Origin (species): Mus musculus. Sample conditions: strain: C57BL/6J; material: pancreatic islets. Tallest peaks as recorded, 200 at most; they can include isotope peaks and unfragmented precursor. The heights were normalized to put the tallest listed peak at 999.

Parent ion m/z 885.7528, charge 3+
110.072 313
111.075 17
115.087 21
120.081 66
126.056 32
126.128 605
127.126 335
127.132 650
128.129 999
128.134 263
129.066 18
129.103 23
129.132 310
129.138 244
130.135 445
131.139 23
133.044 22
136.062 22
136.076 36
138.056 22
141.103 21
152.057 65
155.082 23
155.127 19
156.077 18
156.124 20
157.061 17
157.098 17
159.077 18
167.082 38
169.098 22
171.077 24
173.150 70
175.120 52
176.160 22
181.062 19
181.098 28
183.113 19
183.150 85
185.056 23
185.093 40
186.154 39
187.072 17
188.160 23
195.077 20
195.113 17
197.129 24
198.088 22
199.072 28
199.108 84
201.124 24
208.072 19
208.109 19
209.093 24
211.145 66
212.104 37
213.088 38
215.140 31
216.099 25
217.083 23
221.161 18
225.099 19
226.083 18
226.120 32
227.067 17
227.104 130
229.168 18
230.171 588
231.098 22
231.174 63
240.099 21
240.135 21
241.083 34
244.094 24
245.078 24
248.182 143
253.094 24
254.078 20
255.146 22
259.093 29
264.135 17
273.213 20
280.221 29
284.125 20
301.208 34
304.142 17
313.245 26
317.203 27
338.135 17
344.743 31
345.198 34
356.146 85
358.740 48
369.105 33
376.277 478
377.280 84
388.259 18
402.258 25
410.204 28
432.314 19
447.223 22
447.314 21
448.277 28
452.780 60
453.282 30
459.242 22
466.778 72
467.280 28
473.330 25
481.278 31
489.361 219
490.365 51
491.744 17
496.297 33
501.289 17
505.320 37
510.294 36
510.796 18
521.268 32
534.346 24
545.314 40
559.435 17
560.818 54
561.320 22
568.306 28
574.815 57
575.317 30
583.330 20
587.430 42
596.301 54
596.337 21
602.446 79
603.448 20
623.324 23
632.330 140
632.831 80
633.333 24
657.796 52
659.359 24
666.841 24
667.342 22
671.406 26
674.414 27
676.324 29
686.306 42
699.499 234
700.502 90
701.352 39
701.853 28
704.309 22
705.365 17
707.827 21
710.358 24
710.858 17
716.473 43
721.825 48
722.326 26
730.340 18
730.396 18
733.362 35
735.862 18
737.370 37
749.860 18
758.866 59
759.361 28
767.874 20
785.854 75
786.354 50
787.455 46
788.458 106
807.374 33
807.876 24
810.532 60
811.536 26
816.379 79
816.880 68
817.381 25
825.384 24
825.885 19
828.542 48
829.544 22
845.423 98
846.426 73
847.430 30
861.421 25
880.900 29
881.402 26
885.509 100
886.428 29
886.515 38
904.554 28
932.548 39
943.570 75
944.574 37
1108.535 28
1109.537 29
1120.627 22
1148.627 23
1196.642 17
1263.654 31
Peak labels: 128.129 reporter ion, 127.132 reporter ion, 126.128 reporter ion, 230.171 tag ion, 376.277 y1, 130.135 reporter ion, 127.126 reporter ion, 129.132 reporter ion, 128.134 reporter ion, 129.138 reporter ion, 699.499 y4, 489.361 y2, 632.330 b7++, 700.502 y4 M+1, 377.280 y1 M+1, 632.831 b7++ M+1, 602.446 y3, 943.570 y6, 466.778 b4++, 231.174 tag ion M+1, 810.532 y5-H2O, 574.815 b6++, 490.365 y2 M+1, 828.542 y5, 358.740 b2++, 716.473 b2, 587.430 b1, 932.548 b4, 944.574 y6 M+1, 510.294 b5++, 1263.654 b7, 575.317 b6++ M+1, 467.280 b4++ M+1, 904.554 a4, 811.536 y5-H2O M+1, 402.258 b3++, 666.841 b8-H3PO4++, 633.333 b7++ M+2, 1148.627 b6, 131.139 reporter ion, 623.324 b7-H2O++, 1120.627 a6, 829.544 y5 M+1, 667.342 b8-H3PO4++ M+1, 603.448 y3 M+1, 510.796 b5++ M+1, 501.289 b5-H2O++, 559.435 a1
Candidate: (tmt)-K(tmt)ESESEDS(ph)S(ph)DDEPLIK(tmt), 0.99
Monoisotopic mass: 2654.2222 Da
Precursor error: +5.4 ppm
Bond coverage: 13 of 15
Protein match: Protein DEK (Dek, Q7TNV0)
Observed mass: 2654.237 Da